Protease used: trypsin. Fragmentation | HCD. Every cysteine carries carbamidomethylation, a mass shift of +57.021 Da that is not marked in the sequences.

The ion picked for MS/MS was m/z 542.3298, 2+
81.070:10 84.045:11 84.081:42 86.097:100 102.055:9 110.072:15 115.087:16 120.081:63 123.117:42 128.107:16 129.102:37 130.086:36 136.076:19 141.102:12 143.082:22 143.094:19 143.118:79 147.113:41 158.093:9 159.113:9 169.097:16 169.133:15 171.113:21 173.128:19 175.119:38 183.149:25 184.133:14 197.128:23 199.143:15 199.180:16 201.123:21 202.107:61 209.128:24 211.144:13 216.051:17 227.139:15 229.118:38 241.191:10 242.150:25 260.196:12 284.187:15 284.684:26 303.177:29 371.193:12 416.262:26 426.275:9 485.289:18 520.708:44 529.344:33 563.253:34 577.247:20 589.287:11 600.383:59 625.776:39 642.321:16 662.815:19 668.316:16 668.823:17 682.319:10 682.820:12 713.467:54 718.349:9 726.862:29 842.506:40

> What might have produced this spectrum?
AAVELALLGAR - confident, 99%

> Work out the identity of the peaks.
175.119 y1, 303.177 y3, 416.262 y4, 529.344 y5, 600.383 y6, 713.467 y7, 842.506 y8, 143.082 b2, 242.150 b3, 371.193 b4, 158.093 y1-NH3, 115.087 a2, 84.045 Imm-E-H2O, 86.097 Imm-L/I, 102.055 Imm-E